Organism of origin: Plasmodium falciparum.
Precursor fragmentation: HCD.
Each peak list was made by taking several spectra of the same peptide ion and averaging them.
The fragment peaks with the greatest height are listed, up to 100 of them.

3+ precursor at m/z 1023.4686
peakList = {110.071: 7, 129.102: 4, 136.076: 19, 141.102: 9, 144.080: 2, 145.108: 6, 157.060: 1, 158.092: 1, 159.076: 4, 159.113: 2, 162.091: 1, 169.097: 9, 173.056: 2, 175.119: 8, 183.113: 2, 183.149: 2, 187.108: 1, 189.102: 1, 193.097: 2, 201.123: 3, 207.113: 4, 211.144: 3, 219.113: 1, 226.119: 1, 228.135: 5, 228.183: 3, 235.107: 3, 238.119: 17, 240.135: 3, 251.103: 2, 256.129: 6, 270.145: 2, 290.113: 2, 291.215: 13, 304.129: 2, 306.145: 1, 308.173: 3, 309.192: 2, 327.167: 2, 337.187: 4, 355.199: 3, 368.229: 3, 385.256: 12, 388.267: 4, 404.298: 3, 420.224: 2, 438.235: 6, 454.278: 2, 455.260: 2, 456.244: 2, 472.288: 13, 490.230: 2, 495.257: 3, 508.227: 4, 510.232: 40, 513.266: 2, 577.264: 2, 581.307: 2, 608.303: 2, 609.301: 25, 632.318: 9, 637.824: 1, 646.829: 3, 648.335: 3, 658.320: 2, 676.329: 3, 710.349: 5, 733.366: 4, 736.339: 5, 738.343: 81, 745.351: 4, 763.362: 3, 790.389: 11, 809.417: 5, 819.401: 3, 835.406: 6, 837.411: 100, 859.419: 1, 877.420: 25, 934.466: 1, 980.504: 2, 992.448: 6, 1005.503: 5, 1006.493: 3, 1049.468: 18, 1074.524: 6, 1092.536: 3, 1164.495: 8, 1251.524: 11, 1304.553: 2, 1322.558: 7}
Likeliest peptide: [+144.1021]-YSDVEVPASVTGYSFASDGDSGTC[+57.0215]SPLR
ID confidence: high
Could also be: none in contention
Modifications: an iTRAQ 4-plex tag on the N-terminus and carbamidomethylation on C24 | Formula: C128[13C]3H198N33[15N]O49S | Theoretical neutral mass: 3067.3839 Da | Bond coverage: 20 of 27 | Stretches of unproven order: S2-D3, V10-F15, P26-L27
Assignments: {"175.119": "y1", "385.256": "y3", "472.288": "y4", "632.318": "y5", "733.366": "y6", "790.389": "y7", "877.420": "y8", "992.448": "y9", "1049.468": "y10", "1164.495": "y11", "1251.524": "y12", "1322.558": "y13", "308.173": "b1", "510.232": "b3", "609.301": "b4", "738.343": "b5", "837.411": "b6", "934.466": "b7", "1005.503": "b8", "1092.536": "b9", "158.092": "y1-NH3", "368.229": "y3-NH3", "454.278": "y4-H2O", "455.260": "y4-NH3", "228.135": "y4-NH3²⁺", "1304.553": "y13-H2O", "819.401": "b6-H2O", "1074.524": "b9-H2O", "581.307": "a4", "710.349": "a5", "809.417": "a6", "141.102": "internal PA-CO", "159.076": "internal AS", "159.113": "internal SV-CO", "169.097": "internal PA", "173.056": "internal DG", "183.113": "internal VT-H2O", "183.149": "internal PL-CO", "187.108": "internal SV", "201.123": "internal VT", "207.113": "internal SF-CO", "211.144": "internal PL", "219.113": "internal FA", "235.107": "internal SF", "238.119": "internal PAS-H2O", "251.103": "internal YS", "256.129": "internal PAS", "306.145": "internal SFA", "355.199": "internal VPAS", "456.244": "internal PASVT", "513.266": "internal PASVTG", "136.076": "immonium Y", "145.108": "intact tag", "1006.493": "b8+i"}